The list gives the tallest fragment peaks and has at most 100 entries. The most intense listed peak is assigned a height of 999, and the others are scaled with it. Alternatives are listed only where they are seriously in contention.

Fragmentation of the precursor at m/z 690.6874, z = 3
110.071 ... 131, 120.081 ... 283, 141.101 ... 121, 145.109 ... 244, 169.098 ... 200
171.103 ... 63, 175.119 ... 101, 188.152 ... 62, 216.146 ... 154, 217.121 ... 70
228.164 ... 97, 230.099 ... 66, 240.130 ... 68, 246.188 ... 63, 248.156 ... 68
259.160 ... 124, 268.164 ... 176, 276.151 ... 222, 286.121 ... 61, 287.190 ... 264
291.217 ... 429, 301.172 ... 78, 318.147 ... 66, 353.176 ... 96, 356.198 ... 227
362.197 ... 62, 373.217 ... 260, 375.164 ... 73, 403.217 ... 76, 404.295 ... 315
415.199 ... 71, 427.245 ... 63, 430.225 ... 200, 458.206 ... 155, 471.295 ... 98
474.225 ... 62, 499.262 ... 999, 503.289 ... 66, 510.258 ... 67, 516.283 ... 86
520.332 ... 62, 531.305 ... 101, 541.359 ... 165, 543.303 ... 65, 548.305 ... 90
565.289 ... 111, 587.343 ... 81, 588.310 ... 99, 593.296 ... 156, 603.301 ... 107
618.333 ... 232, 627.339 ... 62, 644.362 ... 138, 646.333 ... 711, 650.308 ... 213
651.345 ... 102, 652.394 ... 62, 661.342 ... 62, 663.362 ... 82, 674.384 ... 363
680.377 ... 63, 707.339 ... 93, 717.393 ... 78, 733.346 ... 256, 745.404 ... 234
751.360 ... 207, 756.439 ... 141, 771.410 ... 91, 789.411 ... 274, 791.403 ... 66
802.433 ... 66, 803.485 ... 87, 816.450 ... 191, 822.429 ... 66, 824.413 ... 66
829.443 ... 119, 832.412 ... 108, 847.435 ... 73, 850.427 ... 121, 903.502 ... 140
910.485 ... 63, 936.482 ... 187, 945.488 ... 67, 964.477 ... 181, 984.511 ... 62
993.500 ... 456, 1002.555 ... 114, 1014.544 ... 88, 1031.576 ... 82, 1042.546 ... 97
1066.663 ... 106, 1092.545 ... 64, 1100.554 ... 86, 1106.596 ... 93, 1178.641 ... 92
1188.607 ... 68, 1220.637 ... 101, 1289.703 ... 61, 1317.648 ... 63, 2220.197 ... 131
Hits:
1. [iTRAQ4plex]-MPGYGTVNLGFDSTIPTR	near certain, 99%
Elemental formula: C89[13C]3H144N23[15N]O28S | Theoretical neutral mass: 2069.0374 Da | Intensity explained: 34% | Bond coverage: 14 of 17 | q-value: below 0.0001
Fragment annotation:
* 175.119 = y1 +R
* 373.217 = y3 +PT
* 587.343 = y5 +TI
* 674.384 = y6 +S
* 789.411 = y7 +D
* 936.482 = y8 +F
* 993.500 = y9 +G
* 1106.596 = y10 +L
* 1220.637 = y11 +N
* 276.151 = b1 +[iTRAQ4plex]-M
* 430.225 = b3 +PG
* 593.296 = b4 +Y
* 650.308 = b5 +G
* 751.360 = b6 +T
* 850.427 = b7 +V
* 964.477 = b8 +N
* 356.198 = y3-NH3
* 771.410 = y7-H2O
* 651.345 = y12-H2O^2+
* 733.346 = b6-H2O
* 832.412 = b7-H2O
* 248.156 = a1
* 822.429 = a7
* 318.147 = int. PGY
* 375.164 = int. PGYG
* 120.081 = imm(F)
* 145.109 = tag ion

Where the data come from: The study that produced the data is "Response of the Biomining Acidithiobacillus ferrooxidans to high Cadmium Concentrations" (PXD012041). Sample organism: Acidithiobacillus ferrooxidans ATCC 53993. Digest: trypsin. Note that the instrument was TripleTOF 5600.